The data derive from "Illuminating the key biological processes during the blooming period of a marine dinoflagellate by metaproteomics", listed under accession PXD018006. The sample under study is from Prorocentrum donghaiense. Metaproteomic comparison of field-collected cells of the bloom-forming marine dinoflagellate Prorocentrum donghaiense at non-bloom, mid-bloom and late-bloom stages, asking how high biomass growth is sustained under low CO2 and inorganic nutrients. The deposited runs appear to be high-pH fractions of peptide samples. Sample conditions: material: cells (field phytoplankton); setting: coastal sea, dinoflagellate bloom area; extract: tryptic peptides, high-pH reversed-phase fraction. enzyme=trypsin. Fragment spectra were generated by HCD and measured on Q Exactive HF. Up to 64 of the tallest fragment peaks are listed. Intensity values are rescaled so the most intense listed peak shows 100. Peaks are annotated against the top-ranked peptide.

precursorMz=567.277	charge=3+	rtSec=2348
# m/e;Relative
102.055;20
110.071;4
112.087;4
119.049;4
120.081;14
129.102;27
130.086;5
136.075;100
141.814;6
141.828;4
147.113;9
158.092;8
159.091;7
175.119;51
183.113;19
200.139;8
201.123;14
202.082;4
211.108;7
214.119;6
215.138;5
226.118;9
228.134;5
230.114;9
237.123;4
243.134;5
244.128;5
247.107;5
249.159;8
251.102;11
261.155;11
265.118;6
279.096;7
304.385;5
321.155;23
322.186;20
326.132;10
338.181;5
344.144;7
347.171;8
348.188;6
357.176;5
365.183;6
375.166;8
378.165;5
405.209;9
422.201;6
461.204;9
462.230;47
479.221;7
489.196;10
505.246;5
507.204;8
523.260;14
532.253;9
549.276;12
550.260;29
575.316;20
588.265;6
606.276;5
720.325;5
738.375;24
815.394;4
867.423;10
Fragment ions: {"147.113": "y1 +K", "261.155": "y2 +N", "348.188": "y3 +S", "405.209": "y4 +G", "462.230": "y5 +G", "575.316": "y6 +L", "738.375": "y7 +Y", "867.423": "y8 +E", "344.144": "b3 +EVD", "507.204": "b4 +Y", "606.276": "b5 +V", "720.325": "b6 +N", "129.102": "y1-18", "130.086": "y1-17", "244.128": "y2-17", "211.108": "b2-18", "326.132": "b3-18", "489.196": "b4-18", "588.265": "b5-18", "815.394": "b7-18", "102.055": "a1", "201.123": "a2", "200.139": "internal NI-28", "202.082": "internal SN", "214.119": "internal VN", "215.138": "internal IE-28", "228.134": "internal NI", "243.134": "internal IE", "251.102": "internal DY-28", "279.096": "internal DY", "357.176": "internal NIE", "378.165": "internal VDY", "136.075": "immonium Y"}
Top candidate: EVDYVNIEYLGGSNK (confidence 99%)
PTMs: none
Chemical formula: C75H114N18O27
Monoisotopic mass: 1698.8101 Da
Share of listed intensity explained: 57%
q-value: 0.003
Residues the ladder does not order: E1-D3